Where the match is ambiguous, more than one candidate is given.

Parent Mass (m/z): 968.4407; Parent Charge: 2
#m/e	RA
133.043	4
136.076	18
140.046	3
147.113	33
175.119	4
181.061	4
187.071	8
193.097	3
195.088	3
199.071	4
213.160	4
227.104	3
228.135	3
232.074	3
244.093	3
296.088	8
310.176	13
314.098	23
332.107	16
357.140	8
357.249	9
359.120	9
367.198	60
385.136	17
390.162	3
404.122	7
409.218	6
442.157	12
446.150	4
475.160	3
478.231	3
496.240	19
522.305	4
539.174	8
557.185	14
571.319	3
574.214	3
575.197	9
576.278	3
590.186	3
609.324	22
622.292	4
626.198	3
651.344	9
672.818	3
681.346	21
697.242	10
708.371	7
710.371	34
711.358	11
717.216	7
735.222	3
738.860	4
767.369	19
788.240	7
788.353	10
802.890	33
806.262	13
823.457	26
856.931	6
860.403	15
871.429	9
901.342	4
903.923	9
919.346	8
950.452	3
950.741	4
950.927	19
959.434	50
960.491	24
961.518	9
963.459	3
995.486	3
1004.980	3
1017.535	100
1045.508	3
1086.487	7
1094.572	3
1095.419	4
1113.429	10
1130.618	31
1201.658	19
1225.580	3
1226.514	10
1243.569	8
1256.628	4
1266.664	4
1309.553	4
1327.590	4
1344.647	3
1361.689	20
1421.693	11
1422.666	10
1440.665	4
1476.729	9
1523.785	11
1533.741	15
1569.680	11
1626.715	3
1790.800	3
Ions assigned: y1 +K 147.113, y2 +Y 310.176, y3 +G 367.198, y4 +E 496.240, y5 +L 609.324, y6 +T 710.371, y7 +L 823.457, y9 +GH 1017.535, y10 +I 1130.618, y11 +A 1201.658, y12 +C[Carbamidomethyl] 1361.689, y12 2+ 681.346, y13 2+ +D 738.860, y14 +G 1533.741, y14 2+ 767.369, y15 2+ +A 802.890, y16 2+ +D 860.403, y17 2+ +S 903.923, b3 +ESD 332.107, b6 +AGD 575.197, b7 +C[Carbamidomethyl] 735.222, b8 +A 806.262, b9 +I 919.346, b11 +GH 1113.429, b12 +L 1226.514, b15 +TLE 1569.680, b16 +G 1626.715, y4-H2O 478.231, b2-H2O 199.071, b3-H2O 314.098, b4-H2O 385.136, b5-H2O 442.157, b6-H2O 557.185, b7-H2O 717.216, b9-H2O 901.342, b11-H2O 1095.419, b13-H2O 1309.553, precursor-H2O 2+ 959.434, int(DA) 187.071, int(GH) 195.088, int(C[Carbamidomethyl]A) 232.074, int(DAG) 244.093, int(DAGD) 359.120, int(AGDC[Carbamidomethyl]) 404.122, int(GHLT) 409.218, Imm-C(cam) 133.043, Imm-Y 136.076
Putative peptide: ESDAGDC[Carbamidomethyl]AIGHLTLEGYK (99%)
Modifications: carbamidomethylation on C7; Chemical formula: C81H126N22O31S; Monoisotopic mass: 1934.8680 Da; Error: -0.6 ppm; Matched intensity: 71%; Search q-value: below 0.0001; Protein: Acid phosphatase (NEMVEDRAFT_v1g239170, A7RLP2); Protein's organism: Nematostella vectensis; Precursor neutral mass: 1934.867 Da; Order taken from the database: G10-H11

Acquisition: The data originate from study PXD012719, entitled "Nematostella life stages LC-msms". The sample derives from Nematostella vectensis. Proteolysis: trypsin. The instrument in this experiment was Q Exactive; ions were fragmented by HCD.